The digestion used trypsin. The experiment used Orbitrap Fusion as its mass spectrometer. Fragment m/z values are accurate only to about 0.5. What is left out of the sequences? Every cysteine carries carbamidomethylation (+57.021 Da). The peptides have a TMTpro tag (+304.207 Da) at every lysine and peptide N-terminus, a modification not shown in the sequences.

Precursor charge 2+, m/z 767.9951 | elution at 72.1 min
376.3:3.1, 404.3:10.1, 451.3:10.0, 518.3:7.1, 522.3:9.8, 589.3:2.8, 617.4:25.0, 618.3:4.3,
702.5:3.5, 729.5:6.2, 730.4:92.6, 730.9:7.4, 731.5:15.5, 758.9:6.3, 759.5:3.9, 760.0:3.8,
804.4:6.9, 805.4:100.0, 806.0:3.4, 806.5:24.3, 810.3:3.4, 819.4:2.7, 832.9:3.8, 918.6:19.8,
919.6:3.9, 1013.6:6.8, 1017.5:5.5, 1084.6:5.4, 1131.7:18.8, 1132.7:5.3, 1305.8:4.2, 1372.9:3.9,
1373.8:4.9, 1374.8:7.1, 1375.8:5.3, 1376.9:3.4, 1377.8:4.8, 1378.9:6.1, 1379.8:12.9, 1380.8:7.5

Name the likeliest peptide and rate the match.
  VNVIPSVAK | 99%

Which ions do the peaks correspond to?
a1 376.3 | b1 404.3 | y1 451.3 | b2 518.3 | y2 522.3 | a3 589.3 | b3 617.4 | b3 iso1 618.3 | a4 702.5 | b4 730.4 | y5 805.4 | y6 918.6 | y6 iso1 919.6 | b7 1013.6 | y7 1017.5 | b8 1084.6 | y8 1131.7 | y8 iso1 1132.7